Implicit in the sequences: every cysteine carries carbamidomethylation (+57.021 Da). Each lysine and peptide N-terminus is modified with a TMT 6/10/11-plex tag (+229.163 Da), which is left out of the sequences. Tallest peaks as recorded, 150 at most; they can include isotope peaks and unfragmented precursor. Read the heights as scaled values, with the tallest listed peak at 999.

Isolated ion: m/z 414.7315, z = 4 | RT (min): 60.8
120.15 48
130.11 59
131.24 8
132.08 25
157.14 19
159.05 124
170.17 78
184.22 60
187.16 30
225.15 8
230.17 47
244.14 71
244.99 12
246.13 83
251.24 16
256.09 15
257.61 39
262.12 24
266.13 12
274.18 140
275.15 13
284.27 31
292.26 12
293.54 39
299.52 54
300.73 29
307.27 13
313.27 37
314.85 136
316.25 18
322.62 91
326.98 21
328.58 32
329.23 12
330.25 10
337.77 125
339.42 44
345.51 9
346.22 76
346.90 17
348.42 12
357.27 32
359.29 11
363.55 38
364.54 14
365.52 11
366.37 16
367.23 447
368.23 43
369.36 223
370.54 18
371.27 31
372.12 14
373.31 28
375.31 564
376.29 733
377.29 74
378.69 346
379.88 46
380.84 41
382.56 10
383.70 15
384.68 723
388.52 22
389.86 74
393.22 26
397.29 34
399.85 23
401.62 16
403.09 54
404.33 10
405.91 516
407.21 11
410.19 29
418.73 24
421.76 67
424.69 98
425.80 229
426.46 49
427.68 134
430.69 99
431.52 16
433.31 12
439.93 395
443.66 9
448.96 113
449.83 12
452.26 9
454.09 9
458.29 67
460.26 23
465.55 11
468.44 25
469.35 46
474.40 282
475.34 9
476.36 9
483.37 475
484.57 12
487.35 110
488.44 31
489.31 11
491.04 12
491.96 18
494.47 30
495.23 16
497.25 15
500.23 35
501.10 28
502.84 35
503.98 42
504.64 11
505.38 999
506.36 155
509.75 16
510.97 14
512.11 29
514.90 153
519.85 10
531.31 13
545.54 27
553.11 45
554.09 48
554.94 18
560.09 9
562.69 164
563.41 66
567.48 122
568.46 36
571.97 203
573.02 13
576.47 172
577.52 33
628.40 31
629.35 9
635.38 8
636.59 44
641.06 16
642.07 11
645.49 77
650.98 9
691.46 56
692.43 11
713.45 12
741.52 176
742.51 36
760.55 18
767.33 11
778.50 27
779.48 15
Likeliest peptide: HFNIHSWEK
Confidence: secure
Modified residues: only the fixed ones | Formula: C72[13C]8H116N18[15N]2O18 | Cleavages seen: 8 of 8 | Species: Homo sapiens
Matched peaks:
imm F 120.15
imm W 159.05
b3^2+ 314.85
b6^3+ 322.62
b1 367.23
b1 iso1 368.23
y1 376.29
y1 iso1 377.29
b7^3+ 384.68
b8^3+ 427.68
y8^3+ or b5-H2O^2+ 430.69
b5^2+ 439.93
b6-H2O^2+ 474.40
b6^2+ 483.37
y2-H2O 487.35
y2-H2O iso1 488.44
y2 505.38
y2 iso1 506.36
y6^2+ 514.90
b7-H2O^2+ 567.48
y7^2+ 571.97
b7^2+ 576.47
b3 628.40
b3 iso1 629.35
y3 691.46
y3 iso1 692.43
b4 741.52
b4 iso1 742.51
y4 778.50
y4 iso1 779.48

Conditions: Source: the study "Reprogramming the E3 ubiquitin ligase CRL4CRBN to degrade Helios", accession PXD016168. Organism(s): Homo sapiens. The sample: run type: fraction series; strain: Jurkat; material: cells; health: T-cell acute lymphoblastic leukemia cell line; time: 4 hours; tmt channels: vehicle (DMSO) x3, ALV1 1 µM, ALV2 1 µM; fraction: 16. Digest: trypsin. Instrument and fragmentation method: Orbitrap Fusion Lumos, CID. Low-resolution MS/MS; allow 0.5 m/z on fragment masses.